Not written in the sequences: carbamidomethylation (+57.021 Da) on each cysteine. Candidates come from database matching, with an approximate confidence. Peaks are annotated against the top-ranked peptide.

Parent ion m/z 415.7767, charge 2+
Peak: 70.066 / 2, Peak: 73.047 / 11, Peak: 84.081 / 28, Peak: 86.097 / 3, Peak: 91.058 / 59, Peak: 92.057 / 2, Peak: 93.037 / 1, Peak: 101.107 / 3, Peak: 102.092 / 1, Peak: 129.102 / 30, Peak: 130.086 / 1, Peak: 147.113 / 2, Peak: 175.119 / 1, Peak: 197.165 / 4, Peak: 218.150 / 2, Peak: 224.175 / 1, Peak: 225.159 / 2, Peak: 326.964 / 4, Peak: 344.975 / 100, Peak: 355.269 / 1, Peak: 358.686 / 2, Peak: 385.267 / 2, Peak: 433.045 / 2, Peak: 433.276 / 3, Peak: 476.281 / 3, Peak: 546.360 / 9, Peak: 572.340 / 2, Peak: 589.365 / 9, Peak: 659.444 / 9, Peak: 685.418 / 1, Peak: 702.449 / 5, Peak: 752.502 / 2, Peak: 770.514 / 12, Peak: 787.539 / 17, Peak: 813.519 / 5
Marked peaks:
84.08,imm. K-NH3
86.10,imm. L/I
101.11,a1
129.10,y1-H2O
130.09,y1-NH3
147.11,y1
218.15,y2
224.18,b2-H2O
225.16,b2-NH3
355.27,b3
476.28,y4
572.34,y5-NH3
589.37,y5
685.42,y6-NH3
702.45,y6
Sequence: KLISK[Carbamyl]AK
Posterior probability: 0.40
Precursor neutral mass: 829.539 Da

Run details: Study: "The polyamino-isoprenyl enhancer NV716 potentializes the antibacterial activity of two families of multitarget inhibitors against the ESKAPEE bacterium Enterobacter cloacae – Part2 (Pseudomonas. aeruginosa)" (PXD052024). The sample under study is from Pseudomonas aeruginosa BWHPSA046. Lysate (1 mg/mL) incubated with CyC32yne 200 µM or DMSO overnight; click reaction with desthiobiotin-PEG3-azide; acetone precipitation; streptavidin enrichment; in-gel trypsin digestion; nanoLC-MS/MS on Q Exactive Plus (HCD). Enzyme: trypsin. Instrument for these spectra: Q Exactive Plus. Multiply charged fragments may be listed at their singly charged m/z, since the data were charge-deconvoluted.